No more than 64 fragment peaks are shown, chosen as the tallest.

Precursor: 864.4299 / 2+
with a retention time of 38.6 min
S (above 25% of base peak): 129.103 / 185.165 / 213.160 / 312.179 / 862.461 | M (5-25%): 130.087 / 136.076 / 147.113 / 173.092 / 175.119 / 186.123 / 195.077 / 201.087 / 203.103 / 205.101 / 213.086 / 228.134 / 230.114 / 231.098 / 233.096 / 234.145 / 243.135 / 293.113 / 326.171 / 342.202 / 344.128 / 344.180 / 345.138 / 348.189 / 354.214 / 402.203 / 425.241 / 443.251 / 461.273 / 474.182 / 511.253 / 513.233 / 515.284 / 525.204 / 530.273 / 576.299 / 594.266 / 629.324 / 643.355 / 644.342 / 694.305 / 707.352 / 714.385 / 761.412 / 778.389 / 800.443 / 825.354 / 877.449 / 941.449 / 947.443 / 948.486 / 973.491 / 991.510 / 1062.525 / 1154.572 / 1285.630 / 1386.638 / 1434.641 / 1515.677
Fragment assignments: 147.11 [y1 +K], 234.15 [y2 +S], 348.19 [y3 +N], 461.27 [y4 +I], 576.30 [y5 +D], 761.41 [y7 +GK], 862.46 [y8 +T], 991.51 [y9 +E], 1154.57 [y10 +Y], 1386.64 [y12 +TM], 213.16 [b2 +VI], 342.20 [b3 +E], 443.25 [b4 +T], 129.10 [y1-18], 130.09 [y1-17], 973.49 [y9-18], 425.24 [b4-18], 185.17 [a2], 186.12 [int. GK], 203.10 [int. ET-28], 205.10 [int. TM-28], 213.09 [int. ET-18], 228.13 [int. IN], 231.10 [int. ET], 233.10 [int. TM], 243.14 [int. IE], 293.11 [int. YE], 326.17 [int. IET-18], 344.18 [int. IET], 525.20 [int. ETMY], 136.08 [imm(Y)]
Call: VIETMYETGKDINSK
ID confidence: secure
Molecular formula: C74H122N18O27S
Calculated monoisotopic mass: 1726.8448 Da
Matched intensity: 60%
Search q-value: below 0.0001
Organism: Proteus mirabilis
Precursor neutral mass: 1726.845 Da
Residues the ladder does not order: V1-I2, G9-K10
Probable second peptide in the scan: TQDEQNAYALGASM[Oxidation]GR (2+), giving 175.12 [y1], 230.11 [b2], 345.14 [b3], 474.18 [b4], 594.27 [y6], 707.35 [y7], 778.39 [y8], 941.45 [y9]

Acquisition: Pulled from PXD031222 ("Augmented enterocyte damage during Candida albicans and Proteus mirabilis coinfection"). The study covers Candida albicans and Proteus mirabilis HI4320. Experimental condition: strain: HI4320; medium: KBM cell culture medium; treatment: none (unconditioned medium); time: 5 h. The digestion used trypsin. Data acquired on Q Exactive HF.